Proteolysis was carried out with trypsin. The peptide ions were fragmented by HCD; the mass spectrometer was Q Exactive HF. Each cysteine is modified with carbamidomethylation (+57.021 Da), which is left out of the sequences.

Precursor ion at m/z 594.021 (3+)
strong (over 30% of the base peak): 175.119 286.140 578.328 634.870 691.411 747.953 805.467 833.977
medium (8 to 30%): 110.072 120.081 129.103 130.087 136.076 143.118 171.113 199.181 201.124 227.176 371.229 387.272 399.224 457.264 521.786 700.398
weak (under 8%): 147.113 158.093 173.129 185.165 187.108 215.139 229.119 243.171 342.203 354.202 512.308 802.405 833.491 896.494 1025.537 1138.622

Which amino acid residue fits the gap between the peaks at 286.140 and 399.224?
Observed difference: 113.084. Matching residue: leucine or isoleucine (L/I). Residue mass: 113.084.

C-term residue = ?
Arginine (R)

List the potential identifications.
IGDILLLQ[+0.9840]GRPSQ[+0.9840]VIR, 99%

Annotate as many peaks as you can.
a2	143.12
y1-17	158.09
b2	171.11
y1	175.12
int. IL-28	199.18
int. DI-28	201.12
int. IL	227.18
int. DI	229.12
b3	286.14
int. DIL	342.20
a4	371.23
y3	387.27
b4	399.22
y8^2	457.26
b5	512.31
y9^2	521.79
y10^2	578.33
y11^2	634.87
y12^2	691.41
y6	700.40
y13^2	747.95
y14^2	805.47
y15^2	833.98
y8-17	896.49
y9-17	1025.54
y10-17	1138.62

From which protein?
Predicted protein (F2DTW2, Hordeum vulgare), residues 84 to 99.